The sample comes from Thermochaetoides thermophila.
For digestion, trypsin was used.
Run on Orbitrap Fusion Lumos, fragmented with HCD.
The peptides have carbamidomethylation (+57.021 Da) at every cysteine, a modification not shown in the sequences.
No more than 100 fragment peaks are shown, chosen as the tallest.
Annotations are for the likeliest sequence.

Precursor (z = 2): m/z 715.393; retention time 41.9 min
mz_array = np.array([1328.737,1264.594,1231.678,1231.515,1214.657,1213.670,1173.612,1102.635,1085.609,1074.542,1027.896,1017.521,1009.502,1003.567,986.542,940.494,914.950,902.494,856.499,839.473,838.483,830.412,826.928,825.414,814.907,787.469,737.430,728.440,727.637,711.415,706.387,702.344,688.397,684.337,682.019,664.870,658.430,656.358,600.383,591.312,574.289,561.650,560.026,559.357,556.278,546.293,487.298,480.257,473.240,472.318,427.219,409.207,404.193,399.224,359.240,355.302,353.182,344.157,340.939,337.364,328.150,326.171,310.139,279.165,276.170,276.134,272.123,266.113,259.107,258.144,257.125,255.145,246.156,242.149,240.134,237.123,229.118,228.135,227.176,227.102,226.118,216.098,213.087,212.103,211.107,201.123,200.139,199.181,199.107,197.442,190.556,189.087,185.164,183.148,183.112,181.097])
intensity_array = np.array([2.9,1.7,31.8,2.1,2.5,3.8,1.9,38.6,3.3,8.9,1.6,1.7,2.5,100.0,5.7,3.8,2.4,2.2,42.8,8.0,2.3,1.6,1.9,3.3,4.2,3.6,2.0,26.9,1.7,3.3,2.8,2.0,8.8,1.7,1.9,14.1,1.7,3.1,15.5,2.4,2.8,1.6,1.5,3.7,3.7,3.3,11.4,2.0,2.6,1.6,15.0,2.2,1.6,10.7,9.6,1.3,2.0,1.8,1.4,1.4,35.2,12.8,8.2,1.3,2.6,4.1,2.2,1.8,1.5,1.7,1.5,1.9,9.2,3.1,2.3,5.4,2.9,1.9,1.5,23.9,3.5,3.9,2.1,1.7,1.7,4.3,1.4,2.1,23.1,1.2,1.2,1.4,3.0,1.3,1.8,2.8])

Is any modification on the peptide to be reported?
Nope.

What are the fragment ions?
y2	246.156
y3	359.240
y4	487.298
y5	600.383
y6	728.440
y7	856.499
y8	1003.567
y9	1102.635
y10	1231.678
y11	1328.737
y11++	664.870
b2	199.107
b3	328.150
b4	427.219
b5	574.289
b6	702.344
y6-NH3	711.415
y7-NH3	839.473
y8-NH3	986.542
y9-NH3	1085.609
y10-H2O	1213.670
y10-NH3	1214.657
y11-NH3++	656.358
b2-H2O	181.097
b3-H2O	310.139
b4-H2O	409.207
b5-H2O	556.278
b6-H2O	684.337
a4	399.224
a5	546.293
p-H2O++	706.387
int EV-CO	201.123
int EV-H2O	211.107
int PE	227.102
int EV	229.118
int QL	242.149
int QQ	257.125
int FQ	276.134
int PEV	326.171
int FQQ	404.193
int PEVF	473.240

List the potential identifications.
TPEVFQQLQLAR (near certain, 99%)
Another precursor seems to contribute: VLFKKPVPATTTTTAGAVGDDVESILAR/4 at m/z 715.15, with y5 559.357, y6 688.397, y7 787.469, y8 902.494, y9 1017.521, y10 1074.542, y11 1173.612